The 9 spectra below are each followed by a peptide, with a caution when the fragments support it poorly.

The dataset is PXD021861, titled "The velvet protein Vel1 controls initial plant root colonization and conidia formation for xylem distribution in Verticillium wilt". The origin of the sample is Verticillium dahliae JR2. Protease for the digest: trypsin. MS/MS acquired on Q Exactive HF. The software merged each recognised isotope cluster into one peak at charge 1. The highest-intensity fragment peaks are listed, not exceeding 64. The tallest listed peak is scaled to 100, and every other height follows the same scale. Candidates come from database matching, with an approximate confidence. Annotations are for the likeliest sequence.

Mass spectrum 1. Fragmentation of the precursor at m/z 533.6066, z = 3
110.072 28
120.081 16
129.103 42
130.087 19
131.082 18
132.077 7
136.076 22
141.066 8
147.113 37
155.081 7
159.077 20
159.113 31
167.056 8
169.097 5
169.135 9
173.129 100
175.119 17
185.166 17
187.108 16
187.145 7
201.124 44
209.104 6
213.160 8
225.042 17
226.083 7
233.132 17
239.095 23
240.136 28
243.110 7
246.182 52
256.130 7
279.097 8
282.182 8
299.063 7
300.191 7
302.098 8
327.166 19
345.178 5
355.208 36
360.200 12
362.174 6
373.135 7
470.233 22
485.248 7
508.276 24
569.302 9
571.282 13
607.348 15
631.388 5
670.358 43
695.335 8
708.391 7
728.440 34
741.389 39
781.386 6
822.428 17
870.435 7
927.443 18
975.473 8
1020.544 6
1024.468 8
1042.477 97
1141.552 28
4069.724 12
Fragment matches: 147.113 (y1) | 355.208 (y3) | 470.233 (y4) | 569.302 (y5) | 670.358 (y6) | 741.389 (y7) | 870.435 (y8) | 927.443 (y9) | 1042.477 (y10) | 1141.552 (y11) | 571.282 (y11²⁺) | 159.077 (b2) | 345.178 (b4) | 129.103 (y1-H2O) | 130.087 (y1-NH3) | 201.124 (y2-NH3) | 1024.468 (y10-H2O) | 141.066 (b2-H2O) | 240.136 (b3-H2O) | 327.166 (b4-H2O) | 131.082 (a2) | 159.113 (internal SV-CO) | 169.097 (internal SV-H2O) | 185.166 (internal IV-CO) | 187.108 (internal SV) | 209.104 (internal HA) | 213.160 (internal IV) | 282.182 (internal VSI-H2O) | 300.191 (internal VSI) | 302.098 (internal N(deam)GE) | 373.135 (internal N(deam)GEA) | 110.072 (imm. H)
Possible peptides:
- ASVSIVN(deam)GEATVDHAK (0.90)
Bond coverage: 12 of 15

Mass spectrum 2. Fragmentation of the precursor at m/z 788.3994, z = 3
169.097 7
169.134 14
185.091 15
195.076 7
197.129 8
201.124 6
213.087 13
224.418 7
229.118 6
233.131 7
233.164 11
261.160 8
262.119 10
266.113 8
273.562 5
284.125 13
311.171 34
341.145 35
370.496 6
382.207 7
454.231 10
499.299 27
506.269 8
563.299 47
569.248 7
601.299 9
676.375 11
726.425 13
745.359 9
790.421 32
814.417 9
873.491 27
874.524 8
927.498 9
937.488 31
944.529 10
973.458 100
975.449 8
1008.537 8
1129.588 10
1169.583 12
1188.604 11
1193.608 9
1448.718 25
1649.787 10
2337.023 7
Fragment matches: 506.269 (y4) | 563.299 (y5) | 676.375 (y6) | 790.421 (y7) | 937.488 (y8) | 1008.537 (y9) | 1193.608 (y11) | 197.129 (b2) | 745.359 (b7) | 973.458 (b9) | 1169.583 (b11) | 499.299 (y5-CH4SO) | 726.425 (y7-CH4SO) | 873.491 (y8-CH4SO) | 944.529 (y9-CH4SO) | 169.134 (a2) | 185.091 (internal DP-CO) | 201.124 (internal LD-CO) | 213.087 (internal DP) | 229.118 (internal LD) | 262.119 (internal FN) | 311.171 (internal PVN) | 382.207 (internal PVNA) | 454.231 (internal QLDP)
Possible peptides:
- VPGTDFQLDPVNAAFNIGAM(ox)IR picked at isotope +1 (0.90)
Bond coverage: 10 of 21

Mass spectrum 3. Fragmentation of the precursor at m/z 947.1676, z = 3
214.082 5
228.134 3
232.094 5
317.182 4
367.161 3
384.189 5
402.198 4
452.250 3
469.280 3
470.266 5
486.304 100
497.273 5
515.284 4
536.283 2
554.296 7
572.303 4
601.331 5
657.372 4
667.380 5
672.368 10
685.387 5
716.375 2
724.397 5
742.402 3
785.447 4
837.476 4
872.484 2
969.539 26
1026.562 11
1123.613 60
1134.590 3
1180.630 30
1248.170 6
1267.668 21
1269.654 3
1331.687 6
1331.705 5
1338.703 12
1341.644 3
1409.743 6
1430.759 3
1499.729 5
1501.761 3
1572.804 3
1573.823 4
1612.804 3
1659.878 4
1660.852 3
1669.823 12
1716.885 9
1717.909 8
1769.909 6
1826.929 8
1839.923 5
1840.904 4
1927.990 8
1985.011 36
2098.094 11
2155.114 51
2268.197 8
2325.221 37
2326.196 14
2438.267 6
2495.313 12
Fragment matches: none
Possible peptides: unidentified

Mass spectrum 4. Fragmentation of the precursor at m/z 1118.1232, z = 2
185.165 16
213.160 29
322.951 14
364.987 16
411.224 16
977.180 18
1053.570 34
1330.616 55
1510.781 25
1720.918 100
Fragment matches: 1053.570 (y10) | 1510.781 (y15) | 1720.918 (y17) | 213.160 (b2) | 185.165 (a2) | 411.224 (internal PLAE)
Possible peptides:
- VLISTPLAESAVAGFLTQFAAK picked at isotope +1 (0.60)

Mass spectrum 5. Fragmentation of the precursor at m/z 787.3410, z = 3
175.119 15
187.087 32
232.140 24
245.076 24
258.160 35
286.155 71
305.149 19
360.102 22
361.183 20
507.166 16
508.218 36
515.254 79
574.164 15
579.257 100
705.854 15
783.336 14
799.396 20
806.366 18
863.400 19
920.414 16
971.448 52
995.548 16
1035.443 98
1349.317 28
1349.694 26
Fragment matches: 175.119 (y1) | 232.140 (y2) | 361.183 (y3) | 508.218 (y4) | 579.257 (y5) | 863.400 (y8) | 1035.443 (y10) | 286.155 (b2) | 515.254 (y5-CH4SO) | 971.448 (y10-CH4SO) | 258.160 (a2) | 245.076 (internal DE) | 360.102 (internal DED)
Possible peptides:
- VWLGEYFDEDAN(deam)GGNLAM(ox)EGR (0.90)
Bond coverage: 8 of 20

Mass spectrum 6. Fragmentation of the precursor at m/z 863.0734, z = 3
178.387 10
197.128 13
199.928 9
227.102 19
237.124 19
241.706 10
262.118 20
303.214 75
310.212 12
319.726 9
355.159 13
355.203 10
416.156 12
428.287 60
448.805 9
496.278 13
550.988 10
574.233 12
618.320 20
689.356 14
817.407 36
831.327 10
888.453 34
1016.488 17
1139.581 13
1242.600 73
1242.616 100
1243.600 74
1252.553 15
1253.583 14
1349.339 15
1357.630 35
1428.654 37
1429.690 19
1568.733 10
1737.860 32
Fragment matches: 303.214 (y2) | 618.320 (y5) | 689.356 (y6) | 817.407 (y7) | 888.453 (y8) | 1242.600 (y11) | 1357.630 (y12) | 1428.654 (y13) | 1737.860 (y16) | 262.118 (b2) | 416.156 (b4-NH3) | 197.128 (internal PV) | 227.102 (internal PE) | 310.212 (internal PVI) | 355.159 (internal PEQ) | 496.278 (internal PVIAD) | 1243.600 (y11 13C)
Possible peptides:
- FNGNWNDPVIADPEQAQAAEDKR picked at isotope +2 (0.85)
Bond coverage: 10 of 22

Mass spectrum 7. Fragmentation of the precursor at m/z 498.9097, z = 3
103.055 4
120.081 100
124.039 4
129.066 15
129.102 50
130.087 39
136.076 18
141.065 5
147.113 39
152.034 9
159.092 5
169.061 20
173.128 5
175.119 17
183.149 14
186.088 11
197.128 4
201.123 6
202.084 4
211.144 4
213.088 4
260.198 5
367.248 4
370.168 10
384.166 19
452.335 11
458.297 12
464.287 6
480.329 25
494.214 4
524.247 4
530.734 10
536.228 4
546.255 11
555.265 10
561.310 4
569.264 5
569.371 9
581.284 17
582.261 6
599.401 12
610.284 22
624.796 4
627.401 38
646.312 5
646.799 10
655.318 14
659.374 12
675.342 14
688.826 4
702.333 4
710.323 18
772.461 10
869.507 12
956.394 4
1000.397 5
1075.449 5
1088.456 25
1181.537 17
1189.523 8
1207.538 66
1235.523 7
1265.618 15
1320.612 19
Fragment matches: 147.113 (y1) | 260.198 (y2) | 464.287 (y4) | 555.265 (y9²⁺) | 655.318 (y11²⁺) | 186.088 (b2) | 1088.456 (b10) | 1235.523 (b11) | 129.102 (y1-H2O) | 130.087 (y1-NH3) | 546.255 (y9-H2O²⁺) | 646.312 (y11-H2O²⁺) | 646.799 (y11-NH3²⁺) | 169.061 (b2-NH3) | 1207.538 (a11) | 120.081 (imm. F) | 136.076 (imm. Y)
Possible peptides:
- GQTVTIEYTGFLK, carrying a calcium ion in place of two protons (+37.947 Da) at an undetermined site (0.90)

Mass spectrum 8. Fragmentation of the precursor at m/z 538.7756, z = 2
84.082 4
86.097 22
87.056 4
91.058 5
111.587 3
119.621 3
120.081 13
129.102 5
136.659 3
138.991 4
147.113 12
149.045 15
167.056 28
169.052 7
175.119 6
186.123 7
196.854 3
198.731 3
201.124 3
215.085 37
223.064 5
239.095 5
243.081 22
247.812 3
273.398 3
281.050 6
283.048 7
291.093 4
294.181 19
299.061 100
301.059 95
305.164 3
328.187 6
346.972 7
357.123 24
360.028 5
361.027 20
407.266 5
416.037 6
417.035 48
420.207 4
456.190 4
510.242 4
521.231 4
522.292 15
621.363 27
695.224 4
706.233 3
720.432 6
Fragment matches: 147.113 (y1) | 294.181 (y2) | 407.266 (y3) | 522.292 (y4) | 621.363 (y5) | 720.432 (y6) | 243.081 (b2) | 357.123 (b3) | 456.190 (b4) | 129.102 (y1-H2O) | 215.085 (a2) | 328.187 (internal VDL) | 84.082 (imm. K-NH3) | 86.097 (imm. L/I) | 87.056 (imm. N) | 120.081 (imm. F)
Possible peptides:
- C(pyrocam)VNVVDLFK (0.75)

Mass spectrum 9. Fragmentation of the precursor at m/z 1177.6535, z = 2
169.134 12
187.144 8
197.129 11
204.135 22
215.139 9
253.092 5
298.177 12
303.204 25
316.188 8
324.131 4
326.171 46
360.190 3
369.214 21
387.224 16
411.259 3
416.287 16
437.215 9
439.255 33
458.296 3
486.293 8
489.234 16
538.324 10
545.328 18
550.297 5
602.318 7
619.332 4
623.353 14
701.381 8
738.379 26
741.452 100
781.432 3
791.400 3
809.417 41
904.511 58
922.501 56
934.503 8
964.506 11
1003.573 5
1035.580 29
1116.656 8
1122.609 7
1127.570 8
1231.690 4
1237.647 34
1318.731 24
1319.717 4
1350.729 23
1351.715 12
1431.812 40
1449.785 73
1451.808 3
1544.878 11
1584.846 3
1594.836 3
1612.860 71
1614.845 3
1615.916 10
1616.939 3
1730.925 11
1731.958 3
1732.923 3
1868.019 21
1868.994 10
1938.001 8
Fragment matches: 204.135 (y2) | 303.204 (y3) | 416.287 (y4) | 545.328 (y5) | 741.452 (y7) | 904.511 (y8) | 1003.573 (y9) | 1116.656 (y10) | 1231.690 (y11) | 1318.731 (y12) | 1431.812 (y13) | 1544.878 (y14) | 1615.916 (y15) | 1868.019 (y17) | 934.503 (y17²⁺) | 215.139 (b2) | 316.188 (b3) | 387.224 (b4) | 486.293 (b5) | 623.353 (b6) | 738.379 (b7) | 809.417 (b8) | 922.501 (b9) | 1035.580 (b10) | 1122.609 (b11) | 1237.647 (b12) | 619.332 (b12²⁺) | 1350.729 (b13) | 1449.785 (b14) | 1612.860 (b15) | 1938.001 (b18) | 197.129 (b2-H2O) | 298.177 (b3-H2O) | 369.214 (b4-H2O) | 791.400 (b8-H2O) | 1594.836 (b15-H2O) | 187.144 (a2) | 458.296 (a5) | 253.092 (internal HD) | 324.131 (internal HDA) | 326.171 (internal PVE) | 360.190 (internal VYP) | 437.215 (internal HDAI) | 439.255 (internal PVEI) | 489.234 (internal YPVE) | 538.324 (internal PVEIV)
Possible peptides:
- TLTAVHDAILSDLVYPVEIVGK picked at isotope +1 (0.99)
Bond coverage: 18 of 21